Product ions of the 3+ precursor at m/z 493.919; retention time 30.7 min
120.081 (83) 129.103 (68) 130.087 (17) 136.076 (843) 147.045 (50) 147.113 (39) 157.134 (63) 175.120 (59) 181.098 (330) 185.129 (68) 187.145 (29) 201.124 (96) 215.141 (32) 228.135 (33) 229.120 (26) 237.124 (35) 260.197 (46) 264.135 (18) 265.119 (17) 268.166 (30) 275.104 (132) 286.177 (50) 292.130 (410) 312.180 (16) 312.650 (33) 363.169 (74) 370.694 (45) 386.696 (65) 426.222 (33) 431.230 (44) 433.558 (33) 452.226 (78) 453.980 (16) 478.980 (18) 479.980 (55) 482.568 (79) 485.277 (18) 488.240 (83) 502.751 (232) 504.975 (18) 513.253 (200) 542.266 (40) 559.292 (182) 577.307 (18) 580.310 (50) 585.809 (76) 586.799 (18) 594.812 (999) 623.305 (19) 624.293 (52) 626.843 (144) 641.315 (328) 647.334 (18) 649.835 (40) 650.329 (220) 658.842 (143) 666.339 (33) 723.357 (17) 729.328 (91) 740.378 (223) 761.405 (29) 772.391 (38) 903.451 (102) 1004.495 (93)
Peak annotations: 594.81 [y10^2+]; 136.08 [imm. Y]; 292.13 [b2]; 641.32 [y5]; 502.75 [y8^2+]; 740.38 [y6]; 650.33 [y11-NH3^2+]; 513.25 [y4]; 559.29 [y9^2+]; 658.84 [y11^2+]; 275.10 [b2-NH3]; 903.45 [y7]; 1004.50 [y8]; 488.24 [precursor-NH3^3+]; 452.23 [y7^2+]; 585.81 [y10-H2O^2+]; 363.17 [b3]; 185.13 [internal AL]; 157.13 [internal AL-CO]; 175.12 [y1]; 624.29 [y5-NH3]; 286.18 [internal ALT]; 370.69 [y6^2+]; 649.84 [y11-H2O^2+]; 237.12 [internal TY-CO]; 228.14 [internal VQ]; 312.65 [y5-NH3^2+]; 426.22 [y3]; 215.14 [internal LT]; 268.17 [internal ALT-H2O]; 187.15 [internal LT-CO]; 623.31 [y5-H2O]; 264.14 [a2]; 577.31 [b5]; 723.36 [y6-NH3]; 265.12 [internal TY]; 312.18 [y2]
Peptide: YQALTYVQSNHR, probability 0.99
Monoisotopic mass: 1478.7266 Da; Explained intensity: 77%; Bonds covered: 11 of 11; Protein's organism: Homo sapiens

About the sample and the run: The sample was obtained from Homo sapiens. These are HCD spectra.